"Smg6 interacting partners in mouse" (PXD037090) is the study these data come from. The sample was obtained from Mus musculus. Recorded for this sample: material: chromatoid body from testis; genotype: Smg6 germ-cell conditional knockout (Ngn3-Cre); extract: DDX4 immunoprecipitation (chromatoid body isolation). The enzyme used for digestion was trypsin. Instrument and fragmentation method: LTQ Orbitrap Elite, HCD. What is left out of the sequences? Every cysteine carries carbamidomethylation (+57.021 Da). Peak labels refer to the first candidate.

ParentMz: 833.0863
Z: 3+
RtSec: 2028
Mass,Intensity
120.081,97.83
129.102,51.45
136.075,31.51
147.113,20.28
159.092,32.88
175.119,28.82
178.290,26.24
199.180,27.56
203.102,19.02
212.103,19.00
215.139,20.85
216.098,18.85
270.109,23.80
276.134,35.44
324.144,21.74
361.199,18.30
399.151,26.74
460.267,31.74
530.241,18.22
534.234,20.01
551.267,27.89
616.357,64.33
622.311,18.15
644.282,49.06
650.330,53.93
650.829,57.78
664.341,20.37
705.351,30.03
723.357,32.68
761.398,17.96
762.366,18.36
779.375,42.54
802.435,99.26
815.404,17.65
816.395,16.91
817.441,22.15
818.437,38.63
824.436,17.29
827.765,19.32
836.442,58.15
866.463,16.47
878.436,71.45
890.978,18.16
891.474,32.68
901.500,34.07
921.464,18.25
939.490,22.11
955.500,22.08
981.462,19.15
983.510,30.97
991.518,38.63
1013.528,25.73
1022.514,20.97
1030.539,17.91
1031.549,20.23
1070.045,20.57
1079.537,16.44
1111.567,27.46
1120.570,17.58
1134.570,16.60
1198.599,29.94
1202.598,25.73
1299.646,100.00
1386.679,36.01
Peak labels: y(1) = 175.119, y(2) = 361.199, y(3) = 460.267, y(5) = 616.357, y(6) = 802.435, y(7) = 901.500, y(8) = 1030.539, y(10) = 1202.598, y(11) = 1299.646, y(11)(2+) = 650.330, y(12) = 1386.679, b(2) = 324.144, b(5) = 551.267, b(6) = 622.311, b(7) = 723.357, b(8) = 836.442, b(9) = 983.510, b(10) = 1111.567, b(11) = 1198.599, y(8)-NH3 = 1013.528, b(7)-H2O = 705.351, b(8)-H2O = 818.437, int. TI = 215.139, int. QS = 216.098, int. PGD = 270.109, int. FQ = 276.134, int. PGDE = 399.151, imm(F) = 120.081, imm(W) = 159.092, y(11)(2+) iso1 = 650.829, y(8) iso1 = 1031.549
Putative peptide: WHGGIATIFQSPGDEVWGVVWR (firm, 99%)
Monoisotopic mass: 2496.2339 Da
Mass error: +1.3 ppm
Matched intensity: 59%
Neutral mass: 2496.237 Da
Order not shown by the fragments: W1-H2, G3-I5, G13-D14, G18-V19